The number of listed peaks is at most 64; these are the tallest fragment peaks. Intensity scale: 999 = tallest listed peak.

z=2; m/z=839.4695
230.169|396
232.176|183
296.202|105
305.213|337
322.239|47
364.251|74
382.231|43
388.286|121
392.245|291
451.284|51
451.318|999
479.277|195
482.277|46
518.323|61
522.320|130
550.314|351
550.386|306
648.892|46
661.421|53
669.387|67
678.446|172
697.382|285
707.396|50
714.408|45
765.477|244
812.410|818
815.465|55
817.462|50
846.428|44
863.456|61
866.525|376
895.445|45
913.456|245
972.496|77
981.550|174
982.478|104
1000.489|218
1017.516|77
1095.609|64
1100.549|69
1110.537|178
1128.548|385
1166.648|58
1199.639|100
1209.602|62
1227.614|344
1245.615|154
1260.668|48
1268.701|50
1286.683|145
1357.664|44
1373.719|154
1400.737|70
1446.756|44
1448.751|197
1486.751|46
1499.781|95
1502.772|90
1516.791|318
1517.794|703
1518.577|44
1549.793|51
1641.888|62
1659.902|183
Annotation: {"y1 +K(tmtpro)": 451.318, "y2 +V": 550.386, "y3 +Q": 678.446, "y4 +S": 765.477, "y5 +T": 866.525, "y6 +D": 981.550, "y9 +SAF": 1286.683, "b1 +(tmtpro)-S": 392.245, "b2 +S": 479.277, "b3 +A": 550.314, "b4 +F": 697.382, "b5 +D": 812.410, "b6 +T": 913.456, "b7 +S": 1000.489, "b8 +Q": 1128.548, "b9 +V": 1227.614, "y3-NH3": 661.421, "y6-H2O++": 482.277, "b6-H2O": 895.445, "b7-H2O": 982.478, "b8-H2O": 1110.537, "b9-H2O": 1209.602, "a1": 364.251, "a2": 451.284, "a3": 522.320, "a4": 669.387, "a7": 972.496, "a8": 1100.549, "whole tag": 305.213}
Suggested sequence: (tmtpro)-SSAFDTSQVK(tmtpro) - near certain, 99%
Modifications: a TMTpro tag on the N-terminus and a TMTpro tag on K10 | Theoretical neutral mass: 1676.9230 Da | Intensity explained: 63% | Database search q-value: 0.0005 | Species: Mus musculus | Precursor neutral mass: 1676.924 Da | Stretches of unproven order: none

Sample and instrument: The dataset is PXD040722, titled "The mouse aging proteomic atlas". The sample was taken from Mus musculus. Sample details: strain: C57BL/6J; genotype: wild type; mixed in run: ages 6, 15, 24 and 30 months. Peptides were generated by digestion with trypsin. Instrument for these spectra: Orbitrap Fusion Lumos.